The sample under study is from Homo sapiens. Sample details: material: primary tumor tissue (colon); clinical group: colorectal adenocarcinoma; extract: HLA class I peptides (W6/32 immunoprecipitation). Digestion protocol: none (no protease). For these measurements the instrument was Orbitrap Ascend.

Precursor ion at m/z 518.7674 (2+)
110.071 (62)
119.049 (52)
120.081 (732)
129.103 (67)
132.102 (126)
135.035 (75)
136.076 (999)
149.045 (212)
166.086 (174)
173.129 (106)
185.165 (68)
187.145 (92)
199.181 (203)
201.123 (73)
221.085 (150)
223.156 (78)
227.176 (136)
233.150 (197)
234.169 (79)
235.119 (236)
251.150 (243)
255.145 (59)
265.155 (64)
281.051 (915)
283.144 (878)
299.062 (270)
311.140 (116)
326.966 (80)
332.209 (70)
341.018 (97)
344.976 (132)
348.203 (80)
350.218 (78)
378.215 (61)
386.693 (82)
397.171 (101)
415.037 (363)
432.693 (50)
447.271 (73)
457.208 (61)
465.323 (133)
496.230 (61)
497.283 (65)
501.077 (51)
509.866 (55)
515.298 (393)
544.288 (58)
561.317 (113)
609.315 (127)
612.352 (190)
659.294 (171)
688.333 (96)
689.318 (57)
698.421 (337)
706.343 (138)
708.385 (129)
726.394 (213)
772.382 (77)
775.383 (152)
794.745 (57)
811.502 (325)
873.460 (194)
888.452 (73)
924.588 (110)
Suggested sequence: YFNPHLVF (0.99)
Modifications: none
Calculated mass: 1035.5178 Da
Bonds covered: 7 of 7
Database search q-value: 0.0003
Order taken from the database: none
Peak labels: 166.086 [y1]; 265.155 [y2]; 515.298 [y4]; 612.352 [y5]; 726.394 [y6]; 873.460 [y7]; 311.140 [b2]; 659.294 [b5]; 772.382 [b6]; 386.693 [b6++]; 283.144 [a2]; 348.203 [PHL internal]; 350.218 [HLV internal]; 447.271 [PHLV internal]; 496.230 [FNPH internal]; 110.071 [immonium H]; 120.081 [immonium F]; 136.076 [immonium Y]